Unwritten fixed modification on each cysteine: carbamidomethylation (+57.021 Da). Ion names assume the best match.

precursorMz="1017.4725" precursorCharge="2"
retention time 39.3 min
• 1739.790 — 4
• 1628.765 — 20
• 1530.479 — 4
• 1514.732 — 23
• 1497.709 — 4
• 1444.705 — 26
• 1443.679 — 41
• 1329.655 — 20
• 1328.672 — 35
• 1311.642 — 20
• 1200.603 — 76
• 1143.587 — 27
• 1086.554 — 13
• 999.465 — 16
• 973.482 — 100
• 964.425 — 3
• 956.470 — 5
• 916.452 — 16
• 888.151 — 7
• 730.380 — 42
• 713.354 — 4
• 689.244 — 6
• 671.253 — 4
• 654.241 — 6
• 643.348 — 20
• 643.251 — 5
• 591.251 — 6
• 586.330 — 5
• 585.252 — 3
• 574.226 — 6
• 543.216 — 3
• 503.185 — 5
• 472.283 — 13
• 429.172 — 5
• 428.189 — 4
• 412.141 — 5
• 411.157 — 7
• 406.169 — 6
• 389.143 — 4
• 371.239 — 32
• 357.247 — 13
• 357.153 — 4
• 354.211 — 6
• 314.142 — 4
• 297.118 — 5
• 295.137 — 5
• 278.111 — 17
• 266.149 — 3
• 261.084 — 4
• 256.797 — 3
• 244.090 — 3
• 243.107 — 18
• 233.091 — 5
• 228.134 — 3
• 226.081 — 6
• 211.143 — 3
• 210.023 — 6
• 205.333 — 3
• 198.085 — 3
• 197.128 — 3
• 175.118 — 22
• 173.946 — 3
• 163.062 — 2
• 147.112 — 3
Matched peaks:
175.118 → y1
371.239 → y3
472.283 → y4
586.330 → y5
643.348 → y6
730.380 → y7
916.452 → y8
973.482 → y9
1086.554 → y10
1143.587 → y11
1200.603 → y12
1328.672 → y13
1443.679 → y14
1514.732 → y15
1628.765 → y16
278.111 → b2
406.169 → b3
591.251 → b5
354.211 → y3-NH3
713.354 → y7-NH3
956.470 → y9-NH3
1311.642 → y13-NH3
1497.709 → y15-NH3
1739.790 → y17-NH3
261.084 → b2-NH3
389.143 → b3-NH3
503.185 → b4-NH3
574.226 → b5-NH3
689.244 → b6-NH3
197.128 → internal-PV
228.134 → internal-GGI
243.107 → internal-NQ
244.090 → internal-DQ
314.142 → internal-QNA
428.189 → internal-NQNA
429.172 → internal-QNAD
ID: YNQNADQGGIGWSGNTPVR (prob. 0.99)
Chemical formula: C86H128N28O30
Calculated mass: 2032.9351 Da
Mass error: -2.3 ppm
Cleavages seen: 16 of 18
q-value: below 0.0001
Neutral mass: 2032.930 Da
Order not fixed by the main ion series: Y1-N2, P17-V18

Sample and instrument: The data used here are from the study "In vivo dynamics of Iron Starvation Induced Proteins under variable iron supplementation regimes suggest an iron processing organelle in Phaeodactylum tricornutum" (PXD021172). The sample is from Phaeodactylum tricornutum. Sample conditions: material: cells. Proteolysis: trypsin. Instrument used: Q Exactive Plus.